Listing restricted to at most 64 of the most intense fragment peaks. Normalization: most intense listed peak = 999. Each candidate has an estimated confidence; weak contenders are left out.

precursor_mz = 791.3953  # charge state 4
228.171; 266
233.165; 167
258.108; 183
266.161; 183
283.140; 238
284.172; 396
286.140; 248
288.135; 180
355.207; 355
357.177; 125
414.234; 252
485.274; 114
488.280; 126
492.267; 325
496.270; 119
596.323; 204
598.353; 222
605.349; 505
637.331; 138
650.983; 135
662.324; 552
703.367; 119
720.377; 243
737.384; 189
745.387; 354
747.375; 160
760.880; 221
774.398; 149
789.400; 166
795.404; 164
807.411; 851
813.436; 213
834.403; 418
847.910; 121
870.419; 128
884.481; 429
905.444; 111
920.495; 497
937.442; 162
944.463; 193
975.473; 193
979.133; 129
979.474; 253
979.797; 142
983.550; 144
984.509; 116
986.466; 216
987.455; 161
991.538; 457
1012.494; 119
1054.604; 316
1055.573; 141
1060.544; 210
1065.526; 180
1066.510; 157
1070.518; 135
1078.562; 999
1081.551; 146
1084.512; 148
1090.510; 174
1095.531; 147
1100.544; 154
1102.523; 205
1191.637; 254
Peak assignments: no ion series assigned
Possible sequences: unidentified
Neutral mass: 3161.552 Da

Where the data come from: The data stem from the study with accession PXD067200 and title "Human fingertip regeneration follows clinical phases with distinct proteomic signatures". The biological material was derived from Homo sapiens. The sample: material: wound fluid; clinical group: fingertip amputation wound; treatment: silicone finger cap. Proteins were subjected to digestion with trypsin. The mass spectrometer was Q Exactive HF.